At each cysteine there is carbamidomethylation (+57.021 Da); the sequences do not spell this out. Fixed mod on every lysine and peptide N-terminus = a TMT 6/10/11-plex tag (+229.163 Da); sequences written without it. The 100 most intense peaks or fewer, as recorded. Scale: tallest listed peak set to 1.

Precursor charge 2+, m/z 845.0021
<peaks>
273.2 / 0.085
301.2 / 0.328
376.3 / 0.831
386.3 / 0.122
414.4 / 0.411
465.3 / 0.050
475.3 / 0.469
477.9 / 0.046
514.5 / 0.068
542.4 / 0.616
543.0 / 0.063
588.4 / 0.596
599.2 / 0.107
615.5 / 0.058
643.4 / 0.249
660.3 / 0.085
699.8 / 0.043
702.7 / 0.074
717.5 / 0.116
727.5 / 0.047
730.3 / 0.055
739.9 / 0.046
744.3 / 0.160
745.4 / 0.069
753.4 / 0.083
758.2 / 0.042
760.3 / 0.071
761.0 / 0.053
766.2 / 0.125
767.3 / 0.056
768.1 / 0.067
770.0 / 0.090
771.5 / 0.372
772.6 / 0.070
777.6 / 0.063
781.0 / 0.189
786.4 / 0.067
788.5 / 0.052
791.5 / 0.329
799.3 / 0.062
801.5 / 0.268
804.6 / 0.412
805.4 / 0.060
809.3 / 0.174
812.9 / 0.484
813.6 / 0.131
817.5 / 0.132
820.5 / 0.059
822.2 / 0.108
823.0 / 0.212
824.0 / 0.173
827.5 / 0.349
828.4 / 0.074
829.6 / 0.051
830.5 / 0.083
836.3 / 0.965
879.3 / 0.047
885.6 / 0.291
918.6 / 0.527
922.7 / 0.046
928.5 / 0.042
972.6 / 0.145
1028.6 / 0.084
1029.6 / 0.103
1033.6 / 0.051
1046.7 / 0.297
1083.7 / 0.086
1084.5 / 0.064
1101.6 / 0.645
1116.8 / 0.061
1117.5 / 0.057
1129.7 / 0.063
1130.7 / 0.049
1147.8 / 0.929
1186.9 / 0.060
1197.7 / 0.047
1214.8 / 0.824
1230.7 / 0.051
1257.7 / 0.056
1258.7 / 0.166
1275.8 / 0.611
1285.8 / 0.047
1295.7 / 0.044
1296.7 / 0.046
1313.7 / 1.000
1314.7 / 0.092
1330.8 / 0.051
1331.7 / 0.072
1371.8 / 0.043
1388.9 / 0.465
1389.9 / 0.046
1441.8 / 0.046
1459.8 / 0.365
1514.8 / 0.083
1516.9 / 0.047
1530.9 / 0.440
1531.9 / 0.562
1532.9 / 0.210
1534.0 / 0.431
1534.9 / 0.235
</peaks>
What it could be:
1. ALQTQNSEIVK, probability 0.99
Modified residues: only the fixed ones; Monoisotopic mass: 1687.9874 Da; Intensity explained: 62%; Bond coverage: 10 of 10; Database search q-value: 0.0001; Source protein: Metal-response element-binding transcription factor 2 (MTF2, Q9Y483); Residues: 507-517; Taxon: Homo sapiens
Peaks accounted for: {"376.3": "y1", "475.3": "y2", "588.4": "y3", "717.5": "y4", "804.6": "y5", "918.6": "y6", "1046.7": "y7", "1147.8": "y8", "1275.8": "y9", "1388.9": "y10", "301.2": "b1", "414.4": "b2", "542.4": "b3", "643.4": "b4", "771.5": "b5", "885.6": "b6", "972.6": "b7", "1101.6": "b8", "1214.8": "b9", "1313.7": "b10", "1028.6": "y7-H2O", "1029.6": "y7-NH3", "1129.7": "y8-H2O", "1257.7": "y9-H2O", "1258.7": "y9-NH3", "1371.8": "y10-NH3", "1083.7": "b8-H2O", "1197.7": "b9-NH3", "1295.7": "b10-H2O", "1296.7": "b10-NH3", "273.2": "a1", "386.3": "a2", "514.5": "a3", "615.5": "a4", "1285.8": "a10", "836.3": "precursor-H2O++", "772.6": "b5 iso1", "1314.7": "b10 iso1", "1389.9": "y10 iso1"}

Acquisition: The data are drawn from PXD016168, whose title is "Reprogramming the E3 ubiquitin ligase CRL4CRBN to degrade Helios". organism=Homo sapiens. Sample conditions: run type: fraction series; strain: Jurkat; material: cells; health: T-cell acute lymphoblastic leukemia cell line; time: 4 hours; tmt channels: vehicle (DMSO) x3, ALV1 1 µM, ALV2 1 µM; fraction: 10. Proteolytic enzyme: trypsin. Run on Orbitrap Fusion Lumos, fragmented with CID. Fragment masses are of low resolution, good to about 0.5 m/z.